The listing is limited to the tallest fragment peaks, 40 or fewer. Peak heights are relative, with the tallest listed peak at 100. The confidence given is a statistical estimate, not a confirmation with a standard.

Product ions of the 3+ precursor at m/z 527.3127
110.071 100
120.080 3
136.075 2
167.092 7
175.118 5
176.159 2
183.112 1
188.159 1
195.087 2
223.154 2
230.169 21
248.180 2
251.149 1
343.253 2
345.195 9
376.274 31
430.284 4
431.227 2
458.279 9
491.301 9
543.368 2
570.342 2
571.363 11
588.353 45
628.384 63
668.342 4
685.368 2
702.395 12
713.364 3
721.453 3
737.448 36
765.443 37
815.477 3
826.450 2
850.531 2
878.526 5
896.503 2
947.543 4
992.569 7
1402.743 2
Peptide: [TMT6plex]-DLLGHLNPDK[TMT6plex] (confidence 99%)
Calculated mass: 1578.9135 Da; Precursor error: +1.7 ppm; Share of listed intensity explained: 91%; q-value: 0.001; From protein: DNA-directed RNA polymerase I subunit RPA1 (NEMVEDRAFT_v1g110368, A7S9W9); Position in protein: 600-609; Protein's organism: Nematostella vectensis
Interpreted peaks: 110.07 (H immonium), 167.09 (internal GH-28), 195.09 (internal GH), 223.15 (internal HL-28), 230.17 (cleaved tag), 251.15 (internal HL), 345.20 (b1), 376.27 (y1), 430.28 (a2), 458.28 (b2), 491.30 (y2), 543.37 (a3), 570.34 (y3-18), 571.36 (b3), 588.35 (y3), 628.38 (b4), 685.37 (y4-17), 702.40 (y4), 737.45 (a5), 765.44 (b5), 815.48 (y5), 850.53 (a6), 878.53 (b6), 992.57 (b7)

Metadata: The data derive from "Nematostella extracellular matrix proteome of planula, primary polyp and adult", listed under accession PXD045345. Source organism: Nematostella vectensis. Conditions of this sample: material: decellularized mesoglea (extracellular matrix). Cleavage enzyme: trypsin. Instrument = Q Exactive.